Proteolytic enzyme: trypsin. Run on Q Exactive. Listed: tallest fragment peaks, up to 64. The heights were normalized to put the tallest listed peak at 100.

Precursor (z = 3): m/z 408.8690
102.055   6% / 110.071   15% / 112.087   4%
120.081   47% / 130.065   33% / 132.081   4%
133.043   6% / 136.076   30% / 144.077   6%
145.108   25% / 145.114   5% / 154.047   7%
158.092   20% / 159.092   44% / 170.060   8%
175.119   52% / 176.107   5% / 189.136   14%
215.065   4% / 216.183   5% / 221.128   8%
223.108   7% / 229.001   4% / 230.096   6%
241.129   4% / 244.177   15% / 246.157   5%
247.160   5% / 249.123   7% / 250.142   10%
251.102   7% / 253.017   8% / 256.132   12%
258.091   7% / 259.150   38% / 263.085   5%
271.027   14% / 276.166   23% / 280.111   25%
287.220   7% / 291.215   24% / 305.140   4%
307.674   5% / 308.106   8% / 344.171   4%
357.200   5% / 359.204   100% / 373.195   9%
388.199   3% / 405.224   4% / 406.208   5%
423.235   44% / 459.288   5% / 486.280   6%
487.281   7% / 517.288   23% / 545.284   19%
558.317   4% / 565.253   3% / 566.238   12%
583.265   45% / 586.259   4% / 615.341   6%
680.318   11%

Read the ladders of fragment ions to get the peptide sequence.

The precursor is at m/z 408.8690, its charge is 3+, and its neutral mass is 1223.585 Da.

We read the y series from the C-terminus, starting from water plus a proton (19.018):
y1 175.119: +156.101 = R
y2 276.166: +101.047 = T
y3 423.235: +147.069 = F
y4 583.265: +160.030 = C(+57.02)
y5 680.318: +97.053 = P
The whole peptide (MH+) lies 544.27 above the last y ion, matching a gap, not read here

The b ladder begins at 1.007 (a proton) and is read from the N-terminus:
b1 244.177: +243.170 = V with the terminal +144.10
b2 359.204: +115.027 = D
b3 545.284: +186.080 = W

The peptide in the match is [iTRAQ4plex]-VDWPC[Carbamidomethyl]FTR, at 1223.588 Da by calculation.

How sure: very high, 99%
Fragment assignments: 112.087 immonium R-NH3 | 120.081 immonium F | 133.043 immonium C(cam) | 145.108 intact tag | 158.092 y1-NH3 | 159.092 immonium W | 175.119 y1 | 216.183 a1 | 221.128 internal FT-CO | 230.096 internal PC[Carbamidomethyl]-CO | 244.177 b1 | 249.123 internal FT | 258.091 internal PC[Carbamidomethyl] | 276.166 y2 | 280.111 internal C[Carbamidomethyl]F-CO | 308.106 internal C[Carbamidomethyl]F | 359.204 b2 | 405.224 y3-H2O | 406.208 y3-NH3 | 423.235 y3 | 517.288 a3 | 545.284 b3 | 565.253 y4-H2O | 566.238 y4-NH3 | 583.265 y4 | 680.318 y5